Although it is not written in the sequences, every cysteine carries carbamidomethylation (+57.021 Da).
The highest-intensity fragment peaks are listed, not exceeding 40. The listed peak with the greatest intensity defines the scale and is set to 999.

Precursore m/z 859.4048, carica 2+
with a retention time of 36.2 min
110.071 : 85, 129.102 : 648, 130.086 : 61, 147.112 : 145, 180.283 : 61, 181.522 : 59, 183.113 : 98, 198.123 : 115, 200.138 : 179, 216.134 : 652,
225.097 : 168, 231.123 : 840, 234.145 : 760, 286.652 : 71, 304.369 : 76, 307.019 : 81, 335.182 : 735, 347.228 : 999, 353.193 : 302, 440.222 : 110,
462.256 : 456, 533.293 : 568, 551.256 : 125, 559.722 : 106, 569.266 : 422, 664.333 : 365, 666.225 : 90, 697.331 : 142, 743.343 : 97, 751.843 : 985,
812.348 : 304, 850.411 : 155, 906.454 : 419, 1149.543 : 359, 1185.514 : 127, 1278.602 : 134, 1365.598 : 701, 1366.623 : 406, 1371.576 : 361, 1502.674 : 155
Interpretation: SKHSEQDELMADISK
Confidence in the match: moderate, 70%
Other possibilities: SKHSEQN(+0.98)ELMADISK (very low, 20%)
Another sequence also explains some of the peaks.
Neutral mass: 1716.795 Da
Fragment matches (top candidate):
m/z 110.071: immonium H
m/z 129.102: y1-H2O
m/z 130.086: y1-NH3
m/z 147.112: y1
m/z 198.123: b2-H2O
m/z 216.134: b2
m/z 225.097: internal HS
m/z 234.145: y2
m/z 335.182: b3-H2O
m/z 347.228: y3
m/z 353.193: b3
m/z 440.222: b4
m/z 462.256: y4
m/z 533.293: y5
m/z 551.256: b5-H2O
m/z 569.266: b5
m/z 664.333: y6
m/z 697.331: b6
m/z 751.843: y13++
m/z 812.348: b7
m/z 850.411: prec-H2O++
m/z 906.454: y8
m/z 1149.543: y10
m/z 1185.514: b10
m/z 1278.602: y11
m/z 1371.576: b12
m/z 1502.674: y13

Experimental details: The sample under study is from Homo sapiens. Proteolysis: trypsin. For these spectra the fragmentation method was HCD.